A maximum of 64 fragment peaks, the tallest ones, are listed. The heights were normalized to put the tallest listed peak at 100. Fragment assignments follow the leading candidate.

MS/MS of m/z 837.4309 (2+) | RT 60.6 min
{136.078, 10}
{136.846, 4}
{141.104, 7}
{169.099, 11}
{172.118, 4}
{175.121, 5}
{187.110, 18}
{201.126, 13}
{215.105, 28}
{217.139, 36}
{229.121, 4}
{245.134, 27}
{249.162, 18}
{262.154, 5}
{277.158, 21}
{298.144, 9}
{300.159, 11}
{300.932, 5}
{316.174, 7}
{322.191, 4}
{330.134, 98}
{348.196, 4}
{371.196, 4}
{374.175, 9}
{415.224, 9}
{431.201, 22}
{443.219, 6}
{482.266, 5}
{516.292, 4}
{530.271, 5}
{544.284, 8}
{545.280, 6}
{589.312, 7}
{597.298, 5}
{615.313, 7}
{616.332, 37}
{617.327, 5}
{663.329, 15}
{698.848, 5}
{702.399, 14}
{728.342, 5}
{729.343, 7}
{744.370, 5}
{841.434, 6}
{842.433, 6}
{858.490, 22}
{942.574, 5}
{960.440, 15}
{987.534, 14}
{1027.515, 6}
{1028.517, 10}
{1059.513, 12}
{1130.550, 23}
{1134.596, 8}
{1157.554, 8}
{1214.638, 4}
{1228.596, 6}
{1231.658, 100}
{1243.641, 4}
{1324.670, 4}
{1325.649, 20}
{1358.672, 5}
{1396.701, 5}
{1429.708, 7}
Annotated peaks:
- 1231.658: y11
- 330.134: b3
- 616.332: y11 2+
- 215.105: b2
- 245.134: internal-PF
- 431.201: internal-PFEG
- 858.490: y8
- 187.110: a2
- 702.399: y6
- 987.534: y9
- 201.126: internal-DI-CO
- 415.224: a4
- 374.175: internal-PFE
- 1134.596: y10
- 589.312: y5
- 443.219: b4
- 175.121: y1
- 530.271: internal-PFEGV
- 262.154: y2
- 229.121: internal-DI
- 1214.638: y11-NH3
Proposed peptide: DVDIPFEGVINNVSR
Chance of being right: 0.45
Not ruled out: DVDIPFEGVLNNVSR, probability 0.45
The I/L forms fit the peaks equally well.
Neutral mass: 1672.847 Da

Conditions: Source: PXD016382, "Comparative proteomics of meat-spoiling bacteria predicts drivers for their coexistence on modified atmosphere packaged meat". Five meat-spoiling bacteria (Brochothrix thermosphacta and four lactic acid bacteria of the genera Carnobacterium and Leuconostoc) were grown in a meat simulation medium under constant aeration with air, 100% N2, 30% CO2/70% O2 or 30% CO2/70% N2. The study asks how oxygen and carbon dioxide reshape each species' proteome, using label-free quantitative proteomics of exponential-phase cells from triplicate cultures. Recorded for this sample: material: bacterial cells; medium: meat simulation medium; time: exponential growth phase. Digestion was done with trypsin. Mass spectrometer Q Exactive HF-X, fragmentation HCD.